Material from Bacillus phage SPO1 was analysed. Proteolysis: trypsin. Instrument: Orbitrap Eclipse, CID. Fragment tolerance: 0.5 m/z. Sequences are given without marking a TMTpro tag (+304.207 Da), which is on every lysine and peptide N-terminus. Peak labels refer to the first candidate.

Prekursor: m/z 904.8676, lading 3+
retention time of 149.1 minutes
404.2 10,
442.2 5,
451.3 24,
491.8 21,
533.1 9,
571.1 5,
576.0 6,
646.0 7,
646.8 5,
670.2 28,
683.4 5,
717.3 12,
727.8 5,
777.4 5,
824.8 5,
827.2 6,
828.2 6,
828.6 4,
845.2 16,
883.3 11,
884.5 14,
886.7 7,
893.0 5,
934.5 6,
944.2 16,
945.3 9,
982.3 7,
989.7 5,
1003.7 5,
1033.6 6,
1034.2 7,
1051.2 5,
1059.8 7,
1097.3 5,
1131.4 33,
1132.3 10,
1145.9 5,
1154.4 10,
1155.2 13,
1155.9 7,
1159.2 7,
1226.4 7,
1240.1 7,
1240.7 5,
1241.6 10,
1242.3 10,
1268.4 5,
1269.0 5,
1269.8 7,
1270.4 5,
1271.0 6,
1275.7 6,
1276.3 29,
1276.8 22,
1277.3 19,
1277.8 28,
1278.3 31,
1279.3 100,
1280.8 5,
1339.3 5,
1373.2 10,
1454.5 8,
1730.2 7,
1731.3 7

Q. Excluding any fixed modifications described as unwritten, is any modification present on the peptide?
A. Negative.

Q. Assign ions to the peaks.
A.
451.3  y1+ +K
883.3  y2+ +K
442.2  y2++
982.3  y3+ +V
491.8  y3++
1226.4  y5+ +ED
670.2  y6++ +I
727.8  y7++ +D
777.4  y8++ +V
884.5  y10++ +NT
934.5  y11++ +V
1034.2  y13++ +AQ
1155.2  y15++ +EI
404.2  b1+ +V
533.1  b2+ +E
646.0  b3+ +I
717.3  b4+ +A
845.2  b5+ +Q
944.2  b6+ +V
1131.4  b15++
827.2  b5-H2O+
571.1  b8-H2O++
945.3  b6+ M+1

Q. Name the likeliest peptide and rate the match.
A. {"VEIAQVNTVDIEDVKK": "confident, 99%"}

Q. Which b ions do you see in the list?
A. b1, b2, b3, b4, b5, b6 and b15.

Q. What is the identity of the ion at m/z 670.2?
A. Peak at m/z 670.2, assigned y6++: the last 6 residues (IEDVKK), charge 2+.

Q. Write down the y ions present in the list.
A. y1, y2, y3, y5, y6, y7, y8, y10, y11, y13 and y15.

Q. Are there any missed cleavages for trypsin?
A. No cut occurred after K15, so the count is 1.